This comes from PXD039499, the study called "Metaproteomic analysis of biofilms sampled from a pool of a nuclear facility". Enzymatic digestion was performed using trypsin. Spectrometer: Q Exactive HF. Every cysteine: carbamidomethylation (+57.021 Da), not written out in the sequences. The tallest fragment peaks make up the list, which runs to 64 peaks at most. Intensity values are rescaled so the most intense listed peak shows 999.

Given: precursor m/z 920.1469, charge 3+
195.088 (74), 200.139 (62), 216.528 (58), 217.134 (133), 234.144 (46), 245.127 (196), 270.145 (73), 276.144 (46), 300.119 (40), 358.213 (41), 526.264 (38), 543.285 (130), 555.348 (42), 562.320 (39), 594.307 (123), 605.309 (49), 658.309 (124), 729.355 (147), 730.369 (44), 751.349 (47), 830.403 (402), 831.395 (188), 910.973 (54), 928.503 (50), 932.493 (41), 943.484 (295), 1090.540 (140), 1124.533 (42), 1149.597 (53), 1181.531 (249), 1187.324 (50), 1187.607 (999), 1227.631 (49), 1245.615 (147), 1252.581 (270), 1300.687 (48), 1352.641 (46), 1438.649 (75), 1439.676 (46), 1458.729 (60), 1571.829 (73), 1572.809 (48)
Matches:
  AKIELSSAQSTEVNLPFITADQNGPK	probable, 90%
Modified residues: none; Chemical formula: C120H196N32O42; Monoisotopic mass: 2757.4185 Da; Precursor error: +0.1 ppm; Explained intensity: 66%; Backbone bonds with an ion: 12 of 25; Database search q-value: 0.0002
Annotation:
1187.607: y11+
830.403: y8+
943.484: y9+
245.127: internal PF
729.355: y7+
1245.615: b12+
1090.540: y10+
217.134: internal PF-CO
543.285: y5+
658.309: y6+
594.307: y11++
1571.829: b15+
200.139: b2+
1458.729: b14+
928.503: b9+
1227.631: b12-H2O+
1300.687: y12+
555.348: b5+
358.213: internal LPF
526.264: y5-NH3+